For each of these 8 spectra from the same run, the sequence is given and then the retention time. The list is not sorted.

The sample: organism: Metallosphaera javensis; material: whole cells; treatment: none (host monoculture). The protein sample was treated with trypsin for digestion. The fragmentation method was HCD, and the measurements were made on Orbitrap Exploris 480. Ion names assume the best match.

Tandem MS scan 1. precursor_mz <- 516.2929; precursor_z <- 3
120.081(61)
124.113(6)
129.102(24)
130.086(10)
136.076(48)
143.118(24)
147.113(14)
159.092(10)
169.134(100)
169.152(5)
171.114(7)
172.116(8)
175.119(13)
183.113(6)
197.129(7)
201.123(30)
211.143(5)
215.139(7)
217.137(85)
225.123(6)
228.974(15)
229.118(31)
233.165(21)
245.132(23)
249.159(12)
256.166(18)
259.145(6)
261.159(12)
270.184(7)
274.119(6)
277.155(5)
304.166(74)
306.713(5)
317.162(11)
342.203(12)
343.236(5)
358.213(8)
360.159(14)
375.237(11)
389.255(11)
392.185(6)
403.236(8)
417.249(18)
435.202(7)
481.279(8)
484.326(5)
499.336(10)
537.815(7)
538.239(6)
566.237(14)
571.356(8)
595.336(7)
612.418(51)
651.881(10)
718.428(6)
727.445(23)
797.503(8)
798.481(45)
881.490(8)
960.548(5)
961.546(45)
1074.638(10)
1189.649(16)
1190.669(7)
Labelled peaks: 129.102 (y_1-H2O) | 130.086 (y_1-NH3) | 136.076 (imm(Y)) | 147.113 (y_1) | 217.137 (a_2) | 245.132 (b_2) | 306.713 (y_5++) | 342.203 (LDL internal) | 343.236 (y_3) | 358.213 (b_3) | 360.159 (MLD internal) | 481.279 (y_8++) | 499.336 (y_4) | 537.815 (y_9++) | 595.336 (y_10++) | 612.418 (y_5) | 651.881 (y_11++) | 727.445 (y_6) | 798.481 (y_7) | 961.546 (y_8) | 1074.638 (y_9) | 1189.649 (y_10)
Assignment: LMLDLYAN(+0.98)IRPVK
Confidence in the match: high
Competing matches: none found
Elution time: 59.6 minutes

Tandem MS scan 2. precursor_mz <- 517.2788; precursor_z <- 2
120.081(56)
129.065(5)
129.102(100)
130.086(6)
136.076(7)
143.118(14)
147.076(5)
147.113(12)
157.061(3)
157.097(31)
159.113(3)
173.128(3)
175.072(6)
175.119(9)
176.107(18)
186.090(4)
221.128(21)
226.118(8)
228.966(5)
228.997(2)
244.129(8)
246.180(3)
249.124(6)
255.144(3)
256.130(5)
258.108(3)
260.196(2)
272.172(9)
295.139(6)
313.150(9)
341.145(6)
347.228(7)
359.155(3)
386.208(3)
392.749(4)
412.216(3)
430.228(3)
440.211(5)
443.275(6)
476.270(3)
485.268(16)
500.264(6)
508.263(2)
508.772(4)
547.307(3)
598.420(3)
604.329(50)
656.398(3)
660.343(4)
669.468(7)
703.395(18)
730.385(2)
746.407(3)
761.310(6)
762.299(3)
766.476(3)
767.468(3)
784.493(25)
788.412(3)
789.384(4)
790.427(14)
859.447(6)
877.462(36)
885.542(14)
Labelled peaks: 129.065 (GA internal) | 129.102 (a_2) | 130.086 (y_1-NH3) | 147.076 (SS-CO internal) | 147.113 (y_1) | 157.061 (SS-H2O internal) | 157.097 (b_2) | 175.072 (SS internal) | 226.118 (b_3-H2O) | 244.129 (b_3) | 246.180 (y_2) | 258.108 (GAE internal) | 313.150 (b_4-H2O) | 347.228 (y_3) | 359.155 (GAET internal) | 412.216 (b_5-H2O) | 430.228 (b_5) | 476.270 (y_4) | 547.307 (y_5) | 604.329 (y_6) | 703.395 (y_7) | 790.427 (y_8) | 859.447 (y_9-H2O) | 877.462 (y_9)
Assignment: GVSSVGAETVK
Confidence in the match: high
Competing matches: none found
Elution time: 22.6 minutes

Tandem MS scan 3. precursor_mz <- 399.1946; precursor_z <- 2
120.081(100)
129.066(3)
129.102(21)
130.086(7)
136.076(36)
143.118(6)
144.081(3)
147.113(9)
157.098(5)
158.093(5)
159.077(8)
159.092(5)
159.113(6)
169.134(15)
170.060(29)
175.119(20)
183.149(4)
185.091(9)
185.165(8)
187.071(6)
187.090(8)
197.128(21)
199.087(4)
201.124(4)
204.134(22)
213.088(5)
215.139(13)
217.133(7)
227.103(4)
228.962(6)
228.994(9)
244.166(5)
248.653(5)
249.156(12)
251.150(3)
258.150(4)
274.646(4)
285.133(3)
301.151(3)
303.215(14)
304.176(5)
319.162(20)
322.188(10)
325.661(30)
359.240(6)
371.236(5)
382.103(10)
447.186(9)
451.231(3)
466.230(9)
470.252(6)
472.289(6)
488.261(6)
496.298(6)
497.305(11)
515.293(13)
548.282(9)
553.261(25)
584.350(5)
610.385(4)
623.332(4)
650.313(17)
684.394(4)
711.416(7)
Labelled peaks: 120.081 (imm(F)) | 129.102 (y_1-H2O) | 130.086 (y_1-NH3) | 147.113 (y_1) | 217.133 (a_2) | 301.151 (y_3-H2O) | 319.162 (y_3) | 325.661 (y_6++) | 466.230 (y_4) | 553.261 (y_5) | 650.313 (y_6)
Assignment: FPSFGDK
Confidence in the match: high
Competing matches: none found
Elution time: 36.0 minutes

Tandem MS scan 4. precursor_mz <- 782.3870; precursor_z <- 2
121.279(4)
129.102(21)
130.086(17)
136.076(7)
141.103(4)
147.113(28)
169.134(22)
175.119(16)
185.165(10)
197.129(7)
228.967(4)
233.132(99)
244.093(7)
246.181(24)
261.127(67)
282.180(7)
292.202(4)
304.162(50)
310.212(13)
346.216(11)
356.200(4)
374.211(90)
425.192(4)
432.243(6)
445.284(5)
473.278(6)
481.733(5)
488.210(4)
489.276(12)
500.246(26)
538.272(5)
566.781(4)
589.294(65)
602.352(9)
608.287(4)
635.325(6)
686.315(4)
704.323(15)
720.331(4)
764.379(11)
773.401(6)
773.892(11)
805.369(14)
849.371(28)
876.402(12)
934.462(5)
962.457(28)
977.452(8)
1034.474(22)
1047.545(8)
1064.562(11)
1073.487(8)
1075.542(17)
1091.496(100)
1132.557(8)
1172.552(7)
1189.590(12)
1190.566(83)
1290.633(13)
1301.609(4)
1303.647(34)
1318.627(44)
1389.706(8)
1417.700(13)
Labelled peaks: 175.119 (y_1) | 197.129 (b_2-CH4SO) | 233.132 (a_2) | 261.127 (b_2) | 304.162 (y_2) | 310.212 (b_3-CH4SO) | 346.216 (a_3) | 356.200 (b_3-H2O) | 374.211 (b_3) | 445.284 (a_4) | 473.278 (b_4) | 589.294 (y_5) | 686.315 (y_6-H2O) | 704.323 (y_6) | 805.369 (y_7) | 876.402 (y_8) | 977.452 (y_9) | 1034.474 (y_10) | 1073.487 (y_11-H2O) | 1091.496 (y_11) | 1172.552 (y_12-H2O) | 1190.566 (y_12) | 1303.647 (y_13)
Assignment: M(+15.99)IIVGGTATN(+0.98)GIDER
Confidence in the match: high
Competing matches: none found
Elution time: 40.3 minutes

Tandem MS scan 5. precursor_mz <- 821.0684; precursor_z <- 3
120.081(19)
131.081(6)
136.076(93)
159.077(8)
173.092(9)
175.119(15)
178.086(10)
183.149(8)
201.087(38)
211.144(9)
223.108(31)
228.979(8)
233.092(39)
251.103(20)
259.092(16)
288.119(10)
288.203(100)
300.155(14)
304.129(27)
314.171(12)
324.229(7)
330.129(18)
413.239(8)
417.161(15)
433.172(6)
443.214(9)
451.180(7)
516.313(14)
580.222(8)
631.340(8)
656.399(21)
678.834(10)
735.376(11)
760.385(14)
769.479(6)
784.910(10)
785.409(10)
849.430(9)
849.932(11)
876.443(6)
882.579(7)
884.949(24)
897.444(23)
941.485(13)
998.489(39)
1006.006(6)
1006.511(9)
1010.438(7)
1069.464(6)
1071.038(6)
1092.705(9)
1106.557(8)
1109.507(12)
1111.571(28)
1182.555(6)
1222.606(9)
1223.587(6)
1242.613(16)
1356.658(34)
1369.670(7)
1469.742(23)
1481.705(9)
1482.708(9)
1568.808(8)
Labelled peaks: 131.081 (SA-CO internal) | 136.076 (imm(Y)) | 159.077 (SA internal) | 173.092 (AE-CO internal) | 175.119 (y_1) | 201.087 (AE internal) | 223.108 (a_2) | 233.092 (b_2-H2O) | 251.103 (b_2) | 259.092 (EE internal) | 288.119 (SAE internal) | 288.203 (y_2) | 300.155 (AEV internal) | 304.129 (b_3-H2O) | 314.171 (EIA internal) | 330.129 (AEE internal) | 413.239 (IAEV internal) | 417.161 (SAEE internal) | 433.172 (b_4-H2O) | 443.214 (AEEI internal) | 451.180 (b_4) | 516.313 (y_4) | 580.222 (b_5) | 631.340 (y_5) | 678.834 (y_11++) | 735.376 (y_12++) | 760.385 (y_6) | 784.910 (y_13++) | 785.409 (y_13++ isotope) | 849.430 (y_14++) | 849.932 (y_14++ isotope) | 876.443 (y_15-NH3++) | 884.949 (y_15++) | 897.444 (y_7) | 941.485 (y_16++) | 998.489 (y_8) | 1006.006 (y_17++) | 1006.511 (y_17++ isotope) | 1111.571 (y_9) | 1242.613 (y_10) | 1356.658 (y_11) | 1469.742 (y_12) | 1568.808 (y_13)
Assignment: YSAEEIAEVINMLTHEDLDIR
Confidence in the match: high
Competing matches: none found
Elution time: 77.9 minutes

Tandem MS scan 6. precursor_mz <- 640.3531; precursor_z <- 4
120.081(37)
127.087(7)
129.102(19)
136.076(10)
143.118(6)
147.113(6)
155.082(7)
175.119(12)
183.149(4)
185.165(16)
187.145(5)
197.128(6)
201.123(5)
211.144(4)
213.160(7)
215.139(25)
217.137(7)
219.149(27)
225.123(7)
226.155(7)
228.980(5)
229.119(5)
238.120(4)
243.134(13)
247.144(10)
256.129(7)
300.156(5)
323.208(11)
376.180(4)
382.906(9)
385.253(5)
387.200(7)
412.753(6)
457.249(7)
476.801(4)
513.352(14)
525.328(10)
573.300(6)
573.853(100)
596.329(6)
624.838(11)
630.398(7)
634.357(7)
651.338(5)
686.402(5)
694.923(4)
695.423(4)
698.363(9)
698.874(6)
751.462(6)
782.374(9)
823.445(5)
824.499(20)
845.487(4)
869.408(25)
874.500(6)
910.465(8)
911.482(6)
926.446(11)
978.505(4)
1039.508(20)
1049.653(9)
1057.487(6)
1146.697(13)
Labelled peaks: 127.087 (a_2) | 155.082 (b_2) | 175.119 (y_1) | 183.149 (IP-CO internal) | 187.145 (TL-CO internal) | 197.128 (PV internal) | 201.123 (LD-CO internal) | 211.144 (IP internal) | 215.139 (TL internal) | 225.123 (LE-H2O internal) | 226.155 (PK internal) | 229.119 (LD internal) | 238.120 (b_3-H2O) | 243.134 (LE internal) | 256.129 (b_3) | 300.156 (ALD internal) | 323.208 (PPK internal) | 382.906 (y_10+++) | 385.253 (y_3) | 412.753 (y_7++) | 476.801 (y_8++) | 513.352 (y_4) | 525.328 (y_9++) | 573.853 (y_10++) | 630.398 (y_11++) | 634.357 (PPKPVD internal) | 686.402 (y_12-NH3++) | 694.923 (y_12++) | 695.423 (y_12++ isotope) | 751.462 (y_13++) | 824.499 (y_7) | 874.500 (y_15++) | 926.446 (b_9) | 1049.653 (y_9) | 1057.487 (b_10) | 1146.697 (y_10)
Assignment: GPTLEEALDMLEIPPKPVDKPLR
Confidence in the match: high
Competing matches: none found
Elution time: 69.6 minutes

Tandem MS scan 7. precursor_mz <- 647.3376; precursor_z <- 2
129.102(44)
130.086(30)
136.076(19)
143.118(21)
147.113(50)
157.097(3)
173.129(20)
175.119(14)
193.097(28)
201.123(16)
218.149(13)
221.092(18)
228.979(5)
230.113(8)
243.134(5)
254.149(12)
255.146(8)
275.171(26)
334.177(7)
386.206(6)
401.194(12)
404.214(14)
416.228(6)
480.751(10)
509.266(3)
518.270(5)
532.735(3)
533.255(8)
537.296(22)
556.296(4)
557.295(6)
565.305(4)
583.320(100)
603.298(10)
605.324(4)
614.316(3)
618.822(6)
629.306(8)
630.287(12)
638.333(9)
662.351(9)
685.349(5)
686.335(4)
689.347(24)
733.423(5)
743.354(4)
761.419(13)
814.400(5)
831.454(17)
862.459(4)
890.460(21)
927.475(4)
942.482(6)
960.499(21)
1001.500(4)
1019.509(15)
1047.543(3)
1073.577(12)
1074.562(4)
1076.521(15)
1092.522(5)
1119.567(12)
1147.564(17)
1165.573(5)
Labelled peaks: 129.102 (y_1-H2O) | 130.086 (y_1-NH3) | 136.076 (imm(Y)) | 147.113 (y_1) | 193.097 (a_2) | 201.123 (y_2-NH3) | 218.149 (y_2) | 221.092 (b_2) | 243.134 (IE internal) | 275.171 (y_3) | 334.177 (b_3) | 386.206 (y_4-H2O) | 404.214 (y_4) | 416.228 (y_8++) | 480.751 (y_9++) | 533.255 (y_5) | 537.296 (y_10++) | 618.822 (y_11++) | 629.306 (y_6-NH3) | 638.333 (prec-H2O++) | 685.349 (y_7-H2O) | 686.335 (y_7-NH3) | 733.423 (a_7) | 761.419 (b_7) | 831.454 (y_8) | 890.460 (b_8) | 942.482 (y_9-H2O) | 960.499 (y_9) | 1001.500 (b_9-H2O) | 1019.509 (b_9) | 1073.577 (y_10) | 1076.521 (b_10) | 1119.567 (a_11) | 1147.564 (b_11)
Assignment: GYIEKGIEEGAK
Confidence in the match: high
Competing matches: none found
Elution time: 23.5 minutes

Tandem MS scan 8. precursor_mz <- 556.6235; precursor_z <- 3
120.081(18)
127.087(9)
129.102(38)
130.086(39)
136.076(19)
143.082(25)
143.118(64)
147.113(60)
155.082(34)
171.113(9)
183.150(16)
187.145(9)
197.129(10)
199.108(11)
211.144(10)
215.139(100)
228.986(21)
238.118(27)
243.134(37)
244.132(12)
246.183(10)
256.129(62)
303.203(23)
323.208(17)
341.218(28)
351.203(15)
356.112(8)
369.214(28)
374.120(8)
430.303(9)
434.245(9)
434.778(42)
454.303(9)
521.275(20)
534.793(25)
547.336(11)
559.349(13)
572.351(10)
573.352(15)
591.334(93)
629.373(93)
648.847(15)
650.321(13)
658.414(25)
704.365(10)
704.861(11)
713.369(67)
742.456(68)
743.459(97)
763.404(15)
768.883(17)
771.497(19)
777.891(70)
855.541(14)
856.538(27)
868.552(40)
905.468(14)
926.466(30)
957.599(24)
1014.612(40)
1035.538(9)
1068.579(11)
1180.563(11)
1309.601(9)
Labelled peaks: 129.102 (y_1-H2O) | 130.086 (y_1-NH3) | 136.076 (imm(Y)) | 147.113 (y_1) | 215.139 (a_2) | 243.134 (b_2) | 246.183 (y_2) | 303.203 (y_3) | 356.112 (EED-H2O internal) | 374.120 (EED internal) | 434.245 (y_4) | 521.275 (y_5) | 534.793 (y_9++) | 591.334 (y_10++) | 648.847 (y_11++) | 650.321 (y_6) | 704.365 (y_12-H2O++) | 704.861 (y_12-NH3++) | 713.369 (y_12++) | 763.404 (y_7) | 768.883 (y_13-H2O++) | 777.891 (y_13++) | 905.468 (b_7) | 926.466 (y_8) | 1068.579 (y_9)
Assignment: LEEDIK(+14.02)YLESMGVK
Confidence in the match: fairly high
Competing matches: none found
Elution time: 53.6 minutes